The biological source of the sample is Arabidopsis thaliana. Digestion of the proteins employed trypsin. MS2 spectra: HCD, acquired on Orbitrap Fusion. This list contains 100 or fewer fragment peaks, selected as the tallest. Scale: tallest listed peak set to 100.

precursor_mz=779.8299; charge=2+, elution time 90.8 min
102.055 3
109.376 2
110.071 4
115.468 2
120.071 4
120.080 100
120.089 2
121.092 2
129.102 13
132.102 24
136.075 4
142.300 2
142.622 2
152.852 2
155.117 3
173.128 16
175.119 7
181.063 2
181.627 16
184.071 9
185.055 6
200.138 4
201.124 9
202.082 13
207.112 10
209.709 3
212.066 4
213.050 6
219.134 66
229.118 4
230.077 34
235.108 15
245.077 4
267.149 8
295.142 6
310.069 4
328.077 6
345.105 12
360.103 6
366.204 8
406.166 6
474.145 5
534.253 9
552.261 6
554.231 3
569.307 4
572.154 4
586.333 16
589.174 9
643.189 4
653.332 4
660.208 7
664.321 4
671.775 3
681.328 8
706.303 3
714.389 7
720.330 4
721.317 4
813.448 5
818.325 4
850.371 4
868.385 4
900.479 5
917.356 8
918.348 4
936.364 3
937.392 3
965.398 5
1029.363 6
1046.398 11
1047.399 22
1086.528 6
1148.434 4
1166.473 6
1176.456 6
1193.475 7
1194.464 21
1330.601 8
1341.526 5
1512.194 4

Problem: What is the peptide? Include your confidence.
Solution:
1) NDDEDAKEEFFSL (confidence 0.99)

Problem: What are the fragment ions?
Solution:
immonium E: 102.055
immonium F: 120.080
y1: 132.102
AK internal: 200.138
y2-H2O: 201.124
a2: 202.082
FS-CO internal: 207.112
b2-H2O: 212.066
b2-NH3: 213.050
y2: 219.134
b2: 230.077
FS internal: 235.108
DE internal: 245.077
FF-CO internal: 267.149
FF internal: 295.142
b3-NH3: 328.077
b3: 345.105
DDE internal: 360.103
y3: 366.204
b4: 474.145
y9-H2O²⁺: 534.253
b5-NH3: 572.154
b5: 589.174
b6-NH3: 643.189
b6: 660.208
b8: 917.356
b9-NH3: 1029.363
b9: 1046.398
b10: 1193.475

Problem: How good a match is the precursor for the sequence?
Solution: The theoretical m/z is 779.8308, which gives an error of -1.2 ppm.

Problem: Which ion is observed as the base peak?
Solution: The identity of the m/z 120.080 peak is immonium F: the immonium ion of phenylalanine.